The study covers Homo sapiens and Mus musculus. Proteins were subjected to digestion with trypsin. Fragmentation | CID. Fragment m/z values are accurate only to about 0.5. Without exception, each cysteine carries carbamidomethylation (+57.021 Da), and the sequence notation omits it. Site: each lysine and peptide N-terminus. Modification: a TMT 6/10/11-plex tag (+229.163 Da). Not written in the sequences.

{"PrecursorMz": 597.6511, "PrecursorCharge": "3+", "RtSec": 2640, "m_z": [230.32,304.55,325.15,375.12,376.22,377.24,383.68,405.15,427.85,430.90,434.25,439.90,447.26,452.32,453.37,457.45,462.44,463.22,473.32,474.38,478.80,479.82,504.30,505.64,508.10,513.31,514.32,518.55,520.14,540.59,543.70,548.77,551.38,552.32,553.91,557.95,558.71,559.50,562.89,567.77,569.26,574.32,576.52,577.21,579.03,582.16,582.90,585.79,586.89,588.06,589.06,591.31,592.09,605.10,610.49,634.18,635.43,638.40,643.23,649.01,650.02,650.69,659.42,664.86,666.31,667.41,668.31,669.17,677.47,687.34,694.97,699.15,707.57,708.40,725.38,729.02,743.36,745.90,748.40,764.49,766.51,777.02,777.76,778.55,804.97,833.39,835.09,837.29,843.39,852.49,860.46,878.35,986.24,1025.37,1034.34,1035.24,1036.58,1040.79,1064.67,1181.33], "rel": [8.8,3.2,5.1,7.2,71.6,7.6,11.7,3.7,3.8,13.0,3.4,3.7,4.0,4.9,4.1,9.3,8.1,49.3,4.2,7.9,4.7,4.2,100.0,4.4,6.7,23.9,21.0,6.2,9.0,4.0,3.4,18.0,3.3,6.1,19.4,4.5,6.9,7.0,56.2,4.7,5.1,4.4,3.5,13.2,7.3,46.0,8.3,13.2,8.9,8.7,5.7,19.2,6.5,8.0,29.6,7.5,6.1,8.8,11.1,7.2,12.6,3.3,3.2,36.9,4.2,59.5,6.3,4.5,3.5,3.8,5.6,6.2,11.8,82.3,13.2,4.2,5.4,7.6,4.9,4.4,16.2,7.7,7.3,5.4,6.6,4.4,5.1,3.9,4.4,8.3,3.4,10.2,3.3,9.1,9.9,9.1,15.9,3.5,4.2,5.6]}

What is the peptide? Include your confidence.
* DPYTATM[Oxidation]VGFSK: confident, 99%

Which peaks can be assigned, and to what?
y1 (376.22), y2 (463.22), y3 (610.49), y4 (667.41), y5 (766.51), y5^2+ (383.68), y6^2+ (457.45), b6 (878.35), b7 (1025.37), b7^2+ (513.31), b8^2+ (562.89), b9^2+ (591.31), b10^2+ (664.86), b11^2+ (708.40), y5-H2O (748.40), b6-H2O^2+ (430.90), b7-H2O^2+ (504.30), b8-H2O^2+ (553.91), b9-H2O^2+ (582.16), a3 (577.21), y1 iso1 (377.24), y4 iso1 (668.31)

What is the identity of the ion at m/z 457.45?
It is y6^2+ at m/z 457.45: the last 6 residues (MVGFSK), charge 2+.